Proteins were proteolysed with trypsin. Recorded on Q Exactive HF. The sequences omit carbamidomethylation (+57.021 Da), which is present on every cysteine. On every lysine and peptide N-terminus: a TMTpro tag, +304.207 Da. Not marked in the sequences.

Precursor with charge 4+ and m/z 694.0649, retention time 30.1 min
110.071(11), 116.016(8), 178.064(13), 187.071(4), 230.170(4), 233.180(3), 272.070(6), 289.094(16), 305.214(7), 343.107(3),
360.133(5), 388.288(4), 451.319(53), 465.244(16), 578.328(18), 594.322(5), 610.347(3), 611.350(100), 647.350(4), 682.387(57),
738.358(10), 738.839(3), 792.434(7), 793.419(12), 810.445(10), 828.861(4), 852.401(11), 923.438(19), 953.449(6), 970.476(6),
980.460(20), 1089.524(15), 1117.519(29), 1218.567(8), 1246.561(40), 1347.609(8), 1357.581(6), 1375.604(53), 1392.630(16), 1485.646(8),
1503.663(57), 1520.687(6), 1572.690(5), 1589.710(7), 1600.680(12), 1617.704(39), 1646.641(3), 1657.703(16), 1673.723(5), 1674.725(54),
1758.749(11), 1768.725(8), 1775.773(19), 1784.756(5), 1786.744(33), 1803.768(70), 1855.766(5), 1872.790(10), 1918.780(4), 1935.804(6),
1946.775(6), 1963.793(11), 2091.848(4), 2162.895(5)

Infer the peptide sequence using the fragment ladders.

Neutral mass 2772.230 Da (precursor m/z 694.0649, 4+).

The y ladder begins at 19.018 (water plus a proton) and is read from the C-terminus:
y1 451.319: +432.301 = K(+304.21)
y2 611.350: +160.031 = C(+57.02)
y3 682.387: +71.037 = A
y4 810.445: +128.058 = Q
y5 970.476: +160.031 = C(+57.02)
MH+ minus the last y ion: 1802.76 = a stretch that the mass alone does not identify

From a start of one proton (1.007), the b ions read from the N-terminal end:
b1 465.244: +464.237 = C(+57.02) with the terminal +304.21
b2 578.328: +113.084 = L/I
b3 738.358: +160.030 = C(+57.02)
b4 852.401: +114.043 = N
b5 923.438: +71.037 = A
b6 980.460: +57.022 = G
b7 1117.519: +137.059 = H
b8 1246.561: +129.042 = E
b9 1375.604: +129.043 = E
b10 1503.663: +128.059 = Q
b11 1617.704: +114.041 = N
b12 1674.725: +57.021 = G
b13 1803.768: +129.043 = E
b14 1963.793: +160.025 = C(+57.02)
b15 2091.848: +128.055 = Q
b16 2162.895: +71.047 = A
Beyond the last b ion, up to the whole peptide (MH+, less water): 592.33 = maybe C(+57.02) + K(+304.21); order not shown

matched_peptide = CLCNAGHEEQNGECQACK; calculated_mass = 2772.233 Da. Caveat: nothing in these steps tells L from I.

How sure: near certain
Peak annotations:
ion	m/z
immonium H	110.071
internal GE	187.071
internal CQ	289.094
tag ion	305.214
internal CQA	360.133
y1	451.319
b1	465.244
b2	578.328
y2-NH3	594.322
y2	611.350
y3	682.387
b3	738.358
y4-H2O	792.434
y4-NH3	793.419
y4	810.445
y11 2+	828.861
b4	852.401
b5	923.438
y5-NH3	953.449
y5	970.476
b6	980.460
a7	1089.524
b7	1117.519
a8	1218.567
b8	1246.561
a9	1347.609
b9-H2O	1357.581
b9	1375.604
b10-H2O	1485.646
b10	1503.663
a11	1589.710
b11-NH3	1600.680
b11	1617.704
b12-NH3	1657.703
b12	1674.725
y12-H2O	1775.773
b13-NH3	1786.744
b13	1803.768
a14	1935.804
b14-NH3	1946.775
b14	1963.793
b15	2091.848
b16	2162.895